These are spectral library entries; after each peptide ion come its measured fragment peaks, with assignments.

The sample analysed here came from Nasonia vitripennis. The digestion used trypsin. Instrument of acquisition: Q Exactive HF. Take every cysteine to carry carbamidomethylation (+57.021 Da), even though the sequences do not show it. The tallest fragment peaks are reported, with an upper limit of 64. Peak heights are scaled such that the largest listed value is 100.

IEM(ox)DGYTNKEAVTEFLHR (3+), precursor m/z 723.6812
x: 167.093 intensity: 5.6
x: 175.119 intensity: 8.7 ann: y1
x: 185.164 intensity: 3.9
x: 195.088 intensity: 6.6
x: 197.127 intensity: 2.4
x: 209.103 intensity: 5.1
x: 215.139 intensity: 14.4 ann: a2
x: 243.133 intensity: 9.2 ann: b2
x: 246.124 intensity: 2.1
x: 266.124 intensity: 10.2
x: 289.161 intensity: 25.0
x: 312.176 intensity: 2.3 ann: y2
x: 324.130 intensity: 4.1
x: 377.154 intensity: 2.0
x: 395.166 intensity: 8.4
x: 404.188 intensity: 2.1
x: 409.218 intensity: 16.5
x: 423.161 intensity: 2.1
x: 437.213 intensity: 18.7
x: 473.225 intensity: 2.2
x: 480.255 intensity: 18.0
x: 508.251 intensity: 32.8
x: 567.248 intensity: 4.1
x: 572.332 intensity: 5.6 ann: y4
x: 574.263 intensity: 5.1
x: 585.259 intensity: 3.9
x: 602.778 intensity: 11.4
x: 658.297 intensity: 2.3
x: 667.298 intensity: 5.9
x: 695.311 intensity: 3.9
x: 699.327 intensity: 2.5
x: 700.331 intensity: 4.0
x: 701.370 intensity: 5.7 ann: y5
x: 706.325 intensity: 2.3
x: 714.824 intensity: 4.3
x: 715.333 intensity: 6.4
x: 802.419 intensity: 13.4 ann: y6
x: 804.414 intensity: 2.2 ann: y13²⁺
x: 816.381 intensity: 3.3
x: 832.919 intensity: 4.3 ann: y14²⁺
x: 842.380 intensity: 4.1
x: 884.499 intensity: 3.9
x: 885.503 intensity: 7.4
x: 886.494 intensity: 2.4
x: 890.432 intensity: 4.3 ann: y15²⁺
x: 897.438 intensity: 2.5
x: 901.488 intensity: 5.8 ann: y7
x: 922.396 intensity: 3.7
x: 923.425 intensity: 2.9
x: 931.954 intensity: 4.8 ann: y16-CH4SO²⁺
x: 939.430 intensity: 100.0
x: 944.458 intensity: 4.0
x: 945.454 intensity: 5.1
x: 963.956 intensity: 8.1 ann: y16²⁺
x: 972.523 intensity: 6.0 ann: y8
x: 986.532 intensity: 2.3
x: 993.447 intensity: 2.1
x: 996.472 intensity: 2.7 ann: y17-CH4SO²⁺
x: 1010.467 intensity: 34.5
x: 1028.471 intensity: 3.5 ann: y17²⁺
x: 1101.558 intensity: 4.9 ann: y9
x: 1141.514 intensity: 2.3
x: 1158.516 intensity: 6.2
x: 1204.546 intensity: 6.7 ann: b11-CH4SO
Certainty: 0.99

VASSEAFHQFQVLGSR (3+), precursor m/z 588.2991
x: 129.102 intensity: 48.1
x: 130.087 intensity: 12.5
x: 136.076 intensity: 32.9
x: 143.118 intensity: 75.9 ann: a2
x: 147.113 intensity: 20.2
x: 171.113 intensity: 58.1 ann: b2
x: 173.128 intensity: 8.7
x: 175.119 intensity: 22.5 ann: y1
x: 183.113 intensity: 7.2
x: 183.149 intensity: 17.1
x: 185.165 intensity: 10.4
x: 199.181 intensity: 21.4
x: 201.124 intensity: 11.1
x: 211.144 intensity: 9.1
x: 233.165 intensity: 10.7
x: 258.144 intensity: 7.8 ann: b3
x: 261.159 intensity: 9.1
x: 285.133 intensity: 7.3 ann: internal FH
x: 319.172 intensity: 22.6 ann: y3
x: 375.150 intensity: 9.6 ann: internal ASSE
x: 432.255 intensity: 31.5 ann: y4
x: 473.243 intensity: 9.9
x: 473.745 intensity: 29.4
x: 531.327 intensity: 19.7 ann: y5
x: 536.289 intensity: 36.6 ann: y9²⁺
x: 569.313 intensity: 12.3
x: 575.314 intensity: 7.6
x: 606.304 intensity: 7.3
x: 607.303 intensity: 8.4
x: 609.823 intensity: 13.2 ann: y10²⁺
x: 631.289 intensity: 7.3
x: 645.340 intensity: 19.6 ann: y11²⁺
x: 659.380 intensity: 19.5 ann: y6
x: 670.866 intensity: 11.4
x: 683.418 intensity: 7.2
x: 701.354 intensity: 7.1 ann: y12-NH3²⁺
x: 709.858 intensity: 9.0 ann: y12²⁺
x: 733.392 intensity: 9.2
x: 735.348 intensity: 12.6
x: 736.345 intensity: 19.3
x: 737.337 intensity: 10.7
x: 753.379 intensity: 22.5 ann: y13²⁺
x: 770.366 intensity: 7.5
x: 779.376 intensity: 7.3
x: 779.920 intensity: 11.9
x: 787.328 intensity: 10.8
x: 787.888 intensity: 8.2 ann: y14-H2O²⁺
x: 788.383 intensity: 17.3 ann: y14-NH3²⁺
x: 796.895 intensity: 100.0 ann: y14²⁺
x: 801.885 intensity: 8.0
x: 802.402 intensity: 13.7
x: 806.452 intensity: 47.2 ann: y7
x: 823.411 intensity: 13.0 ann: y15-H2O²⁺
x: 824.398 intensity: 9.0
x: 832.412 intensity: 59.7 ann: y15²⁺
x: 849.433 intensity: 9.1
x: 880.425 intensity: 8.4
x: 915.486 intensity: 13.3
x: 917.489 intensity: 7.1 ann: y8-NH3
x: 934.516 intensity: 55.8 ann: y8
x: 946.481 intensity: 14.1
x: 1071.569 intensity: 41.0 ann: y9
x: 1218.639 intensity: 11.5 ann: y10
x: 1289.678 intensity: 7.2 ann: y11
Certainty: 0.99